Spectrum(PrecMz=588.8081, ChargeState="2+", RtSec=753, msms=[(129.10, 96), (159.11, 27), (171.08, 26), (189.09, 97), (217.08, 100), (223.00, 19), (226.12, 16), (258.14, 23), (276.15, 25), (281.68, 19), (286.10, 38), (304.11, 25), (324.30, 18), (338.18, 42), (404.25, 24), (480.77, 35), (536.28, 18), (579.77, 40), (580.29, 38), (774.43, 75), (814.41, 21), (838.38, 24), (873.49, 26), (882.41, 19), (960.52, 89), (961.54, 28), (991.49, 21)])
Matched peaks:
- y1-18, 129.10
- a2, 189.09
- b2, 217.08
- y2-18, 258.14
- y2, 276.15
- b3-18, 286.10
- b3, 304.11
- y3, 404.25
- y8(2+), 480.77
- y9-18(2+), 536.28
- precursor-17(2+), 580.29
- y6, 774.43
- y7, 873.49
- y8, 960.52
Putative peptide: SESVEQLKEK
How sure: high, 99%
PTMs: none; Elemental formula: C49H85N13O20; Intensity explained: 69%; Organism: Caenorhabditis elegans; Observed mass: 1175.602 Da; Order not shown by the fragments: S1-E2, E5-L7, E9-K10

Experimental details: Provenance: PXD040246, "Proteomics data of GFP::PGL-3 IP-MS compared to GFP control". Organism(s): Caenorhabditis elegans. Recorded for this sample: material: embryos; treatment: heat stress (26 °C); extract: GFP-Trap immunoprecipitation. The digestion used trypsin. Instrument: Orbitrap Exploris 480 (fragmentation by HCD).